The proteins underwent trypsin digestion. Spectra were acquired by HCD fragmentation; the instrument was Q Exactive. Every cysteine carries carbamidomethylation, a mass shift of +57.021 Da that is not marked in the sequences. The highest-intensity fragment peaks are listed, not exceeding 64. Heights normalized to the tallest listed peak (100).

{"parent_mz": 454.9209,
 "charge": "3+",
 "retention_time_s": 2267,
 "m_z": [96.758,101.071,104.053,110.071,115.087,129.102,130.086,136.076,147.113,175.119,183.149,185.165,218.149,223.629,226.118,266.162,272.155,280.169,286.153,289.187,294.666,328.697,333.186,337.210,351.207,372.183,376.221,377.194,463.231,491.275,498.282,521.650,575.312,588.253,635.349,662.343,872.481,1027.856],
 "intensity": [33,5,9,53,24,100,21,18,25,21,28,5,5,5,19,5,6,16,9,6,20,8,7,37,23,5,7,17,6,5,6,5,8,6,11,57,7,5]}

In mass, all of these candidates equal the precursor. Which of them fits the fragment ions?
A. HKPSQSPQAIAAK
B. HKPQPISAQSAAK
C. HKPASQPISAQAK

The peptide is HKPQPISAQSAAK (B).

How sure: 99%
Marked peaks:
101.071  imm Q
110.071  imm H
129.102  y1-H2O
130.086  y1-NH3
147.113  y1
218.149  y2
266.162  b2
272.155  y3-NH3
286.153  b5-NH3++
289.187  y3
294.666  b5++
351.207  b6++
376.221  y4
491.275  b4
575.312  y6
662.343  y7
872.481  y9